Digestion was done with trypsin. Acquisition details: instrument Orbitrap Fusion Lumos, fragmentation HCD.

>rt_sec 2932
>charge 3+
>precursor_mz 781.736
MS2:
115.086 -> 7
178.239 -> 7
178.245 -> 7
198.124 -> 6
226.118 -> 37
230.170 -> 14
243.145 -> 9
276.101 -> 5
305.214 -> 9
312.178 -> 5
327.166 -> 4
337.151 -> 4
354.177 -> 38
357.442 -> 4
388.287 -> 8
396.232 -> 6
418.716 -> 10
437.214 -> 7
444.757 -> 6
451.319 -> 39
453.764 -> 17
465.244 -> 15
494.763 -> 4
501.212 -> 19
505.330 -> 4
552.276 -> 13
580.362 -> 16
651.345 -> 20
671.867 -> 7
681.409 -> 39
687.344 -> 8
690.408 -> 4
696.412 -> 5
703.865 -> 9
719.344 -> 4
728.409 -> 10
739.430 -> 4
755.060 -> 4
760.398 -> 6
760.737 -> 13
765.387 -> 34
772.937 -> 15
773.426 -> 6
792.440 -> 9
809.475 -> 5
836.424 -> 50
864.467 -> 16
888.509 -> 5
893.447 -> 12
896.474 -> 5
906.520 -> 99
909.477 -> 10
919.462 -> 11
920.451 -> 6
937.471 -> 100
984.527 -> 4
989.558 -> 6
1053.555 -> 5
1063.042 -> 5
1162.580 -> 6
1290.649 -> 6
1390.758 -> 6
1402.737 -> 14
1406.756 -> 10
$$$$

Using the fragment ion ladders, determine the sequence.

For precursor m/z 781.736 and charge 3+: neutral mass 2342.186 Da.

Take water plus a proton (19.018) as the start and read the y series from the C-terminus:
y1 451.319: +432.301 = K(+304.21)
y2 580.362: +129.043 = E
y3 681.409: +101.047 = T
y4 809.475: +128.066 = Q
y5 906.520: +97.045 = P
y6 1053.555: +147.035 = M(+15.99)
From the end of the y ladder to the whole peptide (MH+): 1289.64 = a gap that this step does not resolve

b ladder, read from the N-terminal end, beginning with a proton (1.007):
b1 465.244: +464.237 = C(+57.02) with the terminal +304.21
b2 552.276: +87.032 = S
b3 651.345: +99.069 = V
b4 765.387: +114.042 = N
b5 836.424: +71.037 = A
b6 937.471: +101.047 = T
b8 1162.580: +225.109 = a gap that fits P + Q (order open)
b9 1290.649: +128.069 = Q

So far the sequence reads (+304.21)-C(+57.02)SVNAT{225.109}QM(+15.99)PQTEK(+304.21), with masses in place of the unread parts.

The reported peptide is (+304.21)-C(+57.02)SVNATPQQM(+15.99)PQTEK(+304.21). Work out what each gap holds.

Gap 225.109 -> PQ (225.111)
Its calculated mass is 2342.186 Da, and the precursor gives 2342.186.

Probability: 0.99
What each peak is: 198.124 int PQ-CO | 226.118 int PQ | 276.101 int QM(+15.99) | 305.214 whole tag | 327.166 int TPQ | 354.177 int PQQ | 396.232 y4-H2O 2+ | 444.757 y5-H2O 2+ | 451.319 y1 | 453.764 y5 2+ | 465.244 b1 | 501.212 int PQQM(+15.99) | 552.276 b2 | 580.362 y2 | 651.345 b3 | 671.867 y9-CH4SO 2+ | 681.409 y3 | 703.865 y9 2+ | 760.398 p-CH4SO 3+ | 760.737 p-CH4SO 3+ isotope | 765.387 b4 | 792.440 y4-NH3 | 809.475 y4 | 836.424 b5 | 888.509 y5-H2O | 906.520 y5 | 909.477 a6 | 919.462 b6-H2O | 920.451 b6-NH3 | 937.471 b6 | 989.558 y6-CH4SO | 1053.555 y6 | 1162.580 b8 | 1290.649 b9